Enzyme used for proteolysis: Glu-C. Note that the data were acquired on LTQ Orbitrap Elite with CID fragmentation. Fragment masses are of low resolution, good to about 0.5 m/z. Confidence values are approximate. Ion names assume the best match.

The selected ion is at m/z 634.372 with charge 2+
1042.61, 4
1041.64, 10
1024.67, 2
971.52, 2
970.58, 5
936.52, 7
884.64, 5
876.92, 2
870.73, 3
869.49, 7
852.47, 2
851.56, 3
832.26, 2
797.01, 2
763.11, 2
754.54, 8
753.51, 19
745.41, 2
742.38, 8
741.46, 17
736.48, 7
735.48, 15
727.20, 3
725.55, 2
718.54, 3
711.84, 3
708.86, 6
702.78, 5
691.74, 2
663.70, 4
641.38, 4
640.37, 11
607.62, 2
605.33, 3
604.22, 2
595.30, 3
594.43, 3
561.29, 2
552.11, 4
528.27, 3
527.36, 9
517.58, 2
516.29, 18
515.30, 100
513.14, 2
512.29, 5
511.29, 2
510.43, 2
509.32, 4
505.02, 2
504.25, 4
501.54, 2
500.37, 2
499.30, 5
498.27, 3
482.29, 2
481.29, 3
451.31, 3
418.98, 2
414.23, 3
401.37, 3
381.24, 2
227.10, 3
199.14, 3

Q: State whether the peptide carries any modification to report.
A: No, nothing to report.

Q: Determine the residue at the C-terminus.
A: Glutamate (E).

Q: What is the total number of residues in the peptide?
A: Number of residues: 11.

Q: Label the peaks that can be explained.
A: a2 = 199.14, b2 = 227.10, b4-H2O = 381.24, y4-NH3 = 498.27, b5-H2O = 509.32, y4 = 515.30, y4 13C = 516.29, b5 = 527.36, b5 13C = 528.27, b6 = 640.37, b6 13C = 641.38, a7 = 725.55, b7-H2O = 735.48, y6 = 741.46, y6 13C = 742.38, b7 = 753.51, b7 13C = 754.54, y7-H2O = 851.56, y7 = 869.49, y8 = 970.58, y8 13C = 971.52, y9 = 1041.64, y9 13C = 1042.61

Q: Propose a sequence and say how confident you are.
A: LIATQLLPNRE
How sure: almost certain

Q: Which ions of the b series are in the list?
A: b2, b5, b6 and b7.

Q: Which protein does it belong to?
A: Superoxide dismutase 1 copper chaperone (ccs1, Q10357), residues 108 to 118.